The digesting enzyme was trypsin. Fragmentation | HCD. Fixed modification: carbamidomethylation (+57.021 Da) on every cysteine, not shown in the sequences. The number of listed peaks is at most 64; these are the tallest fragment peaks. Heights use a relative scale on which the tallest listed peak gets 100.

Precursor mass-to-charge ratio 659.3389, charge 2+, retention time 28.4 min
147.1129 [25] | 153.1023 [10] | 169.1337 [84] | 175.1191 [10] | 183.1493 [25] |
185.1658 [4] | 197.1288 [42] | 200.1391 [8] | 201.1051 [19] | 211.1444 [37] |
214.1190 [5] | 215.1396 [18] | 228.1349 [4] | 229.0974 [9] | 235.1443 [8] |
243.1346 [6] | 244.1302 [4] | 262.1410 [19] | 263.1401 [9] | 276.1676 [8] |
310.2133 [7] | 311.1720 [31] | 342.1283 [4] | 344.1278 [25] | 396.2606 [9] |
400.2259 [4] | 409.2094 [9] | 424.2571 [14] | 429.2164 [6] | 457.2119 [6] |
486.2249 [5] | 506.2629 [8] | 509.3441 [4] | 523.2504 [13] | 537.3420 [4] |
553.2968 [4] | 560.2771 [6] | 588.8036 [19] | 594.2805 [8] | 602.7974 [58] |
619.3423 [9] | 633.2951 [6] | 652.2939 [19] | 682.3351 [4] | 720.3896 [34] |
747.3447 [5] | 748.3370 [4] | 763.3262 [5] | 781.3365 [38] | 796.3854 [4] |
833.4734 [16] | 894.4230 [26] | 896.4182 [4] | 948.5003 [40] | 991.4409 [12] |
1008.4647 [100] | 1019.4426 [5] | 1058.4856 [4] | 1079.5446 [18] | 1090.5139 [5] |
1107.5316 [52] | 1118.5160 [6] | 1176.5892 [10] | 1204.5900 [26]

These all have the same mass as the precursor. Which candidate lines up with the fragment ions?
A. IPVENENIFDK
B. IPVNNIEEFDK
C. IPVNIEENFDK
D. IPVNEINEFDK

C, which is IPVNIEENFDK. Matched b and y ions: 12 for A, 11 for B, 15 for C and 13 for D.

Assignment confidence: 0.99
Identified fragments:
y1: 147.1129
PV-CO internal: 169.1337
a2: 183.1493
PV internal: 197.1288
NI-CO internal: 200.1391
b2: 211.1444
VN internal: 214.1190
IE-CO internal: 215.1396
NI internal: 228.1349
IE internal: 243.1346
y2-H2O: 244.1302
y2: 262.1410
b3: 310.2133
PVN internal: 311.1720
a4: 396.2606
y3: 409.2094
b4: 424.2571
a5: 509.3441
y4: 523.2504
b5: 537.3420
PVNIE internal: 553.2968
y10-NH3^2+: 594.2805
y10^2+: 602.7974
y5: 652.2939
y6-H2O: 763.3262
y6: 781.3365
y7: 894.4230
y8-NH3: 991.4409
y8: 1008.4647
y9-NH3: 1090.5139
y9: 1107.5316
y10: 1204.5900